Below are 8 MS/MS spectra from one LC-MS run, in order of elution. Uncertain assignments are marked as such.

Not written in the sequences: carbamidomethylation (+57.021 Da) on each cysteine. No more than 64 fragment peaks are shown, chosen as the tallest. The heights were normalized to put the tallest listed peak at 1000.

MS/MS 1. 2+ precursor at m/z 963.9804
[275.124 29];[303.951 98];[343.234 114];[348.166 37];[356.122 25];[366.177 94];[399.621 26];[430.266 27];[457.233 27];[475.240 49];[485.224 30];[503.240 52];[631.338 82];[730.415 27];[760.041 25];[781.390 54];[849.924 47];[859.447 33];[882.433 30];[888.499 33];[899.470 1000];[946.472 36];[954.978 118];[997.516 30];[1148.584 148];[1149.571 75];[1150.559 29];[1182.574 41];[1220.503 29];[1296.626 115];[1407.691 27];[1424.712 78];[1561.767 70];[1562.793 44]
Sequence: EVHHKNWHEVNSSPVK [99%]
Chemical formula: C85H127N27O25
Monoisotopic mass: 1925.9496 Da
Taxon: Mus musculus
Peak identities: 343.234 y3+ | 430.266 y4+ | 730.415 y7+ | 859.447 y8+ | 1182.574 y10+ | 1424.712 y12+ | 1561.767 y13+ | 781.390 y13++ | 849.924 y14++ | 899.470 y15++ | 366.177 b3+ | 503.240 b4+ | 631.338 b5+ | 1296.626 b10+ | 1407.691 y12-NH3+ | 348.166 b3-H2O+ | 485.224 b4-H2O+ | 882.433 b15-NH3++ | 475.240 a4+ | 954.978 precursor-H2O++ | 275.124 internal HH

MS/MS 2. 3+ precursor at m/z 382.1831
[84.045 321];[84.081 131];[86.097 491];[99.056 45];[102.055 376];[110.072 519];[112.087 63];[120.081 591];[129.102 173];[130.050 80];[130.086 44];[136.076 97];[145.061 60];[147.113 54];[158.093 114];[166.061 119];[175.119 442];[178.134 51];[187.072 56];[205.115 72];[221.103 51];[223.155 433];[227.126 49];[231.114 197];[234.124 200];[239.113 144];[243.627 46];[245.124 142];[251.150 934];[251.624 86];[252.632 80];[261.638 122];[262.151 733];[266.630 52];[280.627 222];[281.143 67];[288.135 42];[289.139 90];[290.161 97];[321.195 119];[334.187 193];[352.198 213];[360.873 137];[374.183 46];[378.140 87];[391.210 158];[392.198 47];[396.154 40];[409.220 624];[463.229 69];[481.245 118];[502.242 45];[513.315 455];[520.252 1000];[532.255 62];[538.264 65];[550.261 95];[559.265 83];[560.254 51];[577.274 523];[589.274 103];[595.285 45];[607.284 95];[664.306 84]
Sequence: (+42.01)-SQIQGGACGPK [50%]
Peak identities: 147.113 y1+ | 231.114 y4++ | 532.255 y5+ | 266.630 y5++ | 589.274 y6+ | 130.050 b1+ | 129.102 y1-H2O+ | 130.086 y1-NH3+ | 481.245 b4-H2O+ | 538.264 b5-H2O+ | 595.285 b6-H2O+ | 102.055 a1+ | 84.045 imm(Q-NH3) | 84.081 imm(K-NH3) | 86.097 imm(L/I)

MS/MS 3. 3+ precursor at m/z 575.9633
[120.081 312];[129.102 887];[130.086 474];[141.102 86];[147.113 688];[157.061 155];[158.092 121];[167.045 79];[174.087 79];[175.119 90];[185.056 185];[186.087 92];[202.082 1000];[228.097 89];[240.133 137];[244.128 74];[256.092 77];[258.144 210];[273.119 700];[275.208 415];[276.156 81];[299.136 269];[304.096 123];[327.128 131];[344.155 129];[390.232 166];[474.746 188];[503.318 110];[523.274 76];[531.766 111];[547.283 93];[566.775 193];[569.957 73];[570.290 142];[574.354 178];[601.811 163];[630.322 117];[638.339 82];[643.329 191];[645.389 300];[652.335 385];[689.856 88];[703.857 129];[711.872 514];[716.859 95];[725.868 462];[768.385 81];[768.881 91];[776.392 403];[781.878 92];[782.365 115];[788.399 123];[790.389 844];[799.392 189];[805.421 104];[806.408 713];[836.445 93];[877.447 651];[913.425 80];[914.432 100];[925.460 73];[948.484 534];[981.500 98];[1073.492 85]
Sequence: RTTSTLQREETFEK [90%]
Chemical formula: C72H120N22O27
Monoisotopic mass: 1724.8693 Da
Taxon: Mus musculus
Peak identities: 147.113 y1+ | 276.156 y2+ | 782.365 y6+ | 547.283 b5+ | 601.811 b10++ | 652.335 b11++ | 725.868 b12++ | 790.389 b13++ | 129.102 y1-H2O+ | 130.086 y1-NH3+ | 258.144 y2-H2O+ | 776.392 y13-H2O++ | 716.859 b12-H2O++ | 781.878 b13-NH3++ | 569.957 precursor-H2O+++ | 570.290 precursor-NH3+++ | 120.081 imm(F)

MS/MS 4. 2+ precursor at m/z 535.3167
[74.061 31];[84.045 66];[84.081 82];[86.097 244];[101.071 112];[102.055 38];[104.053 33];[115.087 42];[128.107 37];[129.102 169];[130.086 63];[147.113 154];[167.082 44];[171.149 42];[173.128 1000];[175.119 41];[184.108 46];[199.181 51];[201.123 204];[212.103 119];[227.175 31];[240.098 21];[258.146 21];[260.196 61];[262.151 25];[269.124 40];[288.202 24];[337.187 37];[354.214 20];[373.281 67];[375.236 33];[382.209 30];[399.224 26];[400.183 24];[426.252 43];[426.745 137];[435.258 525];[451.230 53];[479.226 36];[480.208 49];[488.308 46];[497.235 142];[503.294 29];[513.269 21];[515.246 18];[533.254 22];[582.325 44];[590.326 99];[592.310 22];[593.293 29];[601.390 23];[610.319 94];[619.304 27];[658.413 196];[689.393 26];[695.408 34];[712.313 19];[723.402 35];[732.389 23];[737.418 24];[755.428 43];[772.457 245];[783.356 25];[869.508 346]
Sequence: TVPNGLDILK [99%]
Chemical formula: C48H84N12O15
Monoisotopic mass: 1068.6179 Da
Taxon: Mus musculus
Peak identities: 147.113 y1+ | 260.196 y2+ | 373.281 y3+ | 488.308 y4+ | 601.390 y5+ | 658.413 y6+ | 772.457 y7+ | 869.508 y8+ | 435.258 y8++ | 201.123 b2+ | 582.325 b6+ | 129.102 y1-H2O+ | 130.086 y1-NH3+ | 755.428 y7-NH3+ | 426.252 y8-H2O++ | 426.745 y8-NH3++ | 451.230 b5-H2O+ | 74.061 a1+ | 173.128 a2+ | 184.108 internal PN-CO | 199.181 internal IL-CO | 212.103 internal PN | 227.175 internal IL | 269.124 internal PNG | 382.209 internal PNGL | 399.224 internal GLDI | 400.183 internal NGLD | 497.235 internal PNGLD | 610.319 internal PNGLDI | 84.081 imm(K-NH3) | 86.097 imm(L/I)

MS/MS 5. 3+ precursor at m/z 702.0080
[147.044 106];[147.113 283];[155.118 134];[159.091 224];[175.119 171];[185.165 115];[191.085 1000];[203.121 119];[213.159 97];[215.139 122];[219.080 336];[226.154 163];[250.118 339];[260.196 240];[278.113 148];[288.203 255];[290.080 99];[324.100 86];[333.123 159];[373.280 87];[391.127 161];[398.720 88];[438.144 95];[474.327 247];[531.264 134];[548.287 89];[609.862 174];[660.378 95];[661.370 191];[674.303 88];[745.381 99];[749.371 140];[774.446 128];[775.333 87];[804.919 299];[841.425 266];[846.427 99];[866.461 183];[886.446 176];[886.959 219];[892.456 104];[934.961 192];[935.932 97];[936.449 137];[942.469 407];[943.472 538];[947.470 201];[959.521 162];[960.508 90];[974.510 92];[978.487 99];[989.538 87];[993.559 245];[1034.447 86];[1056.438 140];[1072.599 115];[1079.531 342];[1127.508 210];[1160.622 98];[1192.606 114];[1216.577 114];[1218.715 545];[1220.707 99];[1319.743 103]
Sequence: SMNYCETPKYQLDTLLK [99%]
Chemical formula: C92H146N22O30S2
Monoisotopic mass: 2103.0017 Da
Taxon: Mus musculus
Peak identities: 147.113 y1+ | 260.196 y2+ | 373.280 y3+ | 474.327 y4+ | 993.559 y8+ | 1218.715 y10+ | 609.862 y10++ | 1319.743 y11+ | 660.378 y11++ | 804.919 y13++ | 886.446 y14++ | 943.472 y15++ | 219.080 b2+ | 333.123 b3+ | 934.961 y15-NH3++ | 191.085 a2+ | 215.139 internal TL | 226.154 internal PK | 250.118 internal NY-CO | 278.113 internal NY | 290.080 internal CE | 324.100 internal YC | 391.127 internal CET | 438.144 internal NYC | 745.381 internal PKYQLD

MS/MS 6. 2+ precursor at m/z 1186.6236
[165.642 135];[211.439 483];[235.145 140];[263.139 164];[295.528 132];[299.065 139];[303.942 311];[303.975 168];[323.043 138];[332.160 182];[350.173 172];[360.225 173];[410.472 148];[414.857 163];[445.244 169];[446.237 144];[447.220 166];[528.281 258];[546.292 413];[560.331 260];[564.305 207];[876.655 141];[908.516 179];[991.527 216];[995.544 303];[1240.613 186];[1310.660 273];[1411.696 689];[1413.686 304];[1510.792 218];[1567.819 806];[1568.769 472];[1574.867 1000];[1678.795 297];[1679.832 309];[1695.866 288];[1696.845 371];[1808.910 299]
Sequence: YVSLTIQGVTAEDSGKYSINVK [99%]
Chemical formula: C105H170N26O36
Monoisotopic mass: 2371.2271 Da
Taxon: Mus musculus
Peak identities: 360.225 y3+ | 560.331 y5+ | 908.516 y8+ | 995.544 y9+ | 1310.660 y12+ | 1411.696 y13+ | 1510.792 y14+ | 1567.819 y15+ | 1695.866 y16+ | 1808.910 y17+ | 263.139 b2+ | 350.173 b3+ | 564.305 b5+ | 1678.795 y16-NH3+ | 332.160 b3-H2O+ | 445.244 b4-H2O+ | 546.292 b5-H2O+ | 235.145 a2+

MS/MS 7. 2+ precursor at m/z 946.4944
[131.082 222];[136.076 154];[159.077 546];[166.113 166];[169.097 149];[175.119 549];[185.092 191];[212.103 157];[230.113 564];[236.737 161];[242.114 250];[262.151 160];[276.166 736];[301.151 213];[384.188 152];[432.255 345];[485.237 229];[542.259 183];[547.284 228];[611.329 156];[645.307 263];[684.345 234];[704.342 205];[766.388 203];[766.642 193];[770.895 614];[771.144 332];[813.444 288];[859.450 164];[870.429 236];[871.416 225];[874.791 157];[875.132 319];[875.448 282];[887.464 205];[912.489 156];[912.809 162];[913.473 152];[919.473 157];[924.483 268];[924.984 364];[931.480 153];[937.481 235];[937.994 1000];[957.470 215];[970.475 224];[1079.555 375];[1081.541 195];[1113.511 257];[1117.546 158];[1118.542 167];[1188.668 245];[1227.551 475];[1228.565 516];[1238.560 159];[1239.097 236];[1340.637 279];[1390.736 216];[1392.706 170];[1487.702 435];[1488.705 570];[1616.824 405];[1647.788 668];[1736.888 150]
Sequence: RSMLSEYIVPLTPETR [90%]
Chemical formula: C83H138N22O26S
Monoisotopic mass: 1890.9873 Da
Taxon: Mus musculus
Peak identities: 175.119 y1+ | 276.166 y2+ | 813.444 y7+ | 1188.668 y10+ | 704.342 b6+ | 1079.555 b9+ | 1390.736 b12+ | 1616.824 b14+ | 859.450 b15++ | 485.237 y4-NH3+ | 937.481 precursor-H2O++ | 937.994 precursor-NH3++ | 136.076 imm(Y)

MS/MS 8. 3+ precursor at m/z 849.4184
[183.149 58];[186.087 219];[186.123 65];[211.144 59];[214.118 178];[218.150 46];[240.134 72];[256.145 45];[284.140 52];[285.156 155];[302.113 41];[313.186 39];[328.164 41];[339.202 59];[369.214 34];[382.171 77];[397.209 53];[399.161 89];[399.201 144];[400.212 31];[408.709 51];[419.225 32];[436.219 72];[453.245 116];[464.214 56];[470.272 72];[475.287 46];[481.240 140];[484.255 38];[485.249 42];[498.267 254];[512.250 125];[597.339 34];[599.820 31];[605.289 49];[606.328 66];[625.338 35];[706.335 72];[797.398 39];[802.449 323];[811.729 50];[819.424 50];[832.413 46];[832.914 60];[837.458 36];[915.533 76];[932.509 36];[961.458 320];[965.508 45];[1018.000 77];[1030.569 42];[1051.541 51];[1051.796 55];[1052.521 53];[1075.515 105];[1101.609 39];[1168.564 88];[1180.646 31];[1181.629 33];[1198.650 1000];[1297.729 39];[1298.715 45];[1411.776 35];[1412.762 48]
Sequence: LPWDIPEQCREAIENSYQVAK [90%]
Chemical formula: C112H172N30O36S
Monoisotopic mass: 2545.2271 Da
Taxon: Mus musculus
Peak identities: 218.150 y2+ | 1051.541 y9+ | 961.458 y16++ | 1018.000 y17++ | 1075.515 y18++ | 1168.564 y19++ | 211.144 b2+ | 512.250 b4+ | 625.338 b5+ | 183.149 a2+ | 484.255 a4+ | 597.339 a5+
Likely co-fragmented peptide: ANVNVPADIPVMLQSK/2 at m/z 848.46, with 186.087 b2+ | 285.156 b3+ | 399.201 b4+ | 475.287 y4+ | 498.267 b5+ | 606.328 y5+ | 802.449 y7+ | 915.533 y8+ | 1198.650 y11+

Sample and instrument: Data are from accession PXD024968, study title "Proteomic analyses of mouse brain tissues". The biological material was derived from Mus musculus. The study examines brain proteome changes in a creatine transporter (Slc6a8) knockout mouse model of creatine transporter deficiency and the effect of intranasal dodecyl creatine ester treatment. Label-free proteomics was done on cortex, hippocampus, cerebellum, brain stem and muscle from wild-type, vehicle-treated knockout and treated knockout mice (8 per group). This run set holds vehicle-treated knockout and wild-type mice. Protein digestion was performed with trypsin. The fragmentation method was HCD, and the measurements were made on Q Exactive HF.